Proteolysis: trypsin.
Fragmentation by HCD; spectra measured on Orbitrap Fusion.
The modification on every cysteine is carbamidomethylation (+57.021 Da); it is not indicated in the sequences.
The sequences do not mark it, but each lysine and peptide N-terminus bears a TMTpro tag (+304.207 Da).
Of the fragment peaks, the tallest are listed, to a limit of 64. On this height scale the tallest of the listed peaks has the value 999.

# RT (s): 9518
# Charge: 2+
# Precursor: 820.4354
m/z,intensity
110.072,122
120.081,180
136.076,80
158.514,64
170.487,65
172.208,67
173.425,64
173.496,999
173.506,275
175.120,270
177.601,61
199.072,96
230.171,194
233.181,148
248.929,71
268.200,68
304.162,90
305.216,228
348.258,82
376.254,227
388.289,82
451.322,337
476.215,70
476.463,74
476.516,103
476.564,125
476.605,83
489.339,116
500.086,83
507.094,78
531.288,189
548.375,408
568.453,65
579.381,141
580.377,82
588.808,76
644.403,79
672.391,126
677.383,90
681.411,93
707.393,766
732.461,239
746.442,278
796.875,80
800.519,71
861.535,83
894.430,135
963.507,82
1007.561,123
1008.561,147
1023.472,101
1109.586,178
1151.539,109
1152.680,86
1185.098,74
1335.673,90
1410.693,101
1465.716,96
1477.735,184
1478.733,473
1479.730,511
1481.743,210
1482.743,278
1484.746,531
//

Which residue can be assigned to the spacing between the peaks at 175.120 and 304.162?
Taking the difference yields 129.042, in agreement with glutamate (E), residue mass 129.043.

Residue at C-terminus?
R, arginine.

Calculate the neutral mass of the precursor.
Result 1638.856 Da; calc: (m/z − 1.00728) × 2.

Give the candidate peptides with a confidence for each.
  ALQEFSELNER, probability 0.99

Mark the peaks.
{"F immonium": 120.08, "y1+": 175.12, "y2+": 304.16, "intact tag": 305.22, "a1+": 348.26, "b1+": 376.25, "b2+": 489.34, "y4+": 531.29, "b4+": 746.44, "y7+": 894.43, "b6-NH3+": 963.51, "y8+": 1023.47, "b7+": 1109.59, "y9+": 1151.54}

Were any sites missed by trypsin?
Count: 0.